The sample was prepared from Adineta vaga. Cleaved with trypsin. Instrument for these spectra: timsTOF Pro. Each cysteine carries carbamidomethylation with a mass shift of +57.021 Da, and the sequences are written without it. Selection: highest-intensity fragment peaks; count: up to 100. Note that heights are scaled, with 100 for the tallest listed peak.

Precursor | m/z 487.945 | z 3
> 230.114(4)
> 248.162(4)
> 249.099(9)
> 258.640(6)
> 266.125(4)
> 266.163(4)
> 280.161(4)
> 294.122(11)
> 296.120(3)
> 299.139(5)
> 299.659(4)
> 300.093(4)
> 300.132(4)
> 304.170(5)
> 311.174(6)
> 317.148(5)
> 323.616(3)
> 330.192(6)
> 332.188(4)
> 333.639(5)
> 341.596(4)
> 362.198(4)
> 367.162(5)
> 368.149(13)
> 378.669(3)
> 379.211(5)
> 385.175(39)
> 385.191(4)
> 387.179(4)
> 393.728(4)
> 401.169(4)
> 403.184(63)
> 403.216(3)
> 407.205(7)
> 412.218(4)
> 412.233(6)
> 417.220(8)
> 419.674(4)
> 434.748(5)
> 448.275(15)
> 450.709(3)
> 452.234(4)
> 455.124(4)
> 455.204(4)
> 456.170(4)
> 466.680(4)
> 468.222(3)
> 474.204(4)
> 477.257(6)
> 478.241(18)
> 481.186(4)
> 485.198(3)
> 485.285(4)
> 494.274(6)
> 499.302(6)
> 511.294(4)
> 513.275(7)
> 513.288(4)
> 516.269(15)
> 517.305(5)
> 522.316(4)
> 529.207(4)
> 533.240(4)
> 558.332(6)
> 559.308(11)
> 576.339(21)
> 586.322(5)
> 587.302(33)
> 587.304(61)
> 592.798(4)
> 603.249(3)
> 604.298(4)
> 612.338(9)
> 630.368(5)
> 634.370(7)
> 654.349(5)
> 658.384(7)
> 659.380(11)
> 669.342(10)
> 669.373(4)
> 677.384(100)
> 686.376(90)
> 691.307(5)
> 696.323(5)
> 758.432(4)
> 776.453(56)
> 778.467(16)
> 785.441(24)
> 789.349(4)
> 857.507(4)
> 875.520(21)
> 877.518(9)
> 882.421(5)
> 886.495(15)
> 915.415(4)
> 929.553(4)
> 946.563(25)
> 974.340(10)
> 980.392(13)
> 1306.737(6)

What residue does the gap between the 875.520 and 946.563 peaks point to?
Peak-to-peak difference 71.043; matches alanine (A), residue mass 71.037.

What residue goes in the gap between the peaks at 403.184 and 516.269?
The separation is 113.085, consistent with leucine or isoleucine (L/I) at residue mass 113.084.

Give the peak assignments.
{"230.114": "internal-TQ", "248.162": "y2", "249.099": "b2-NH3", "258.640": "b4++", "266.125": "b2", "280.161": "y5-NH3++", "317.148": "internal-TQS", "330.192": "y6-H2O++", "379.211": "internal-QHI", "385.175": "b3-H2O", "403.184": "b3", "434.748": "b8-H2O++", "448.275": "y4", "516.269": "b4", "558.332": "y5-H2O", "559.308": "y5-NH3", "576.339": "y5", "587.304": "b5", "658.384": "a6", "659.380": "y6-H2O", "669.342": "b6-NH3", "677.384": "y6", "686.376": "b6", "758.432": "y7-H2O", "776.453": "y7", "785.441": "b7", "857.507": "y8-H2O", "875.520": "y8", "886.495": "b8", "946.563": "y9", "1306.737": "y12-H2O"}

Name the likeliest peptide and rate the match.
HQHIAVVTQSITK - 0.99

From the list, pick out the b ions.
b2, b3, b4, b5, b6, b7 and b8.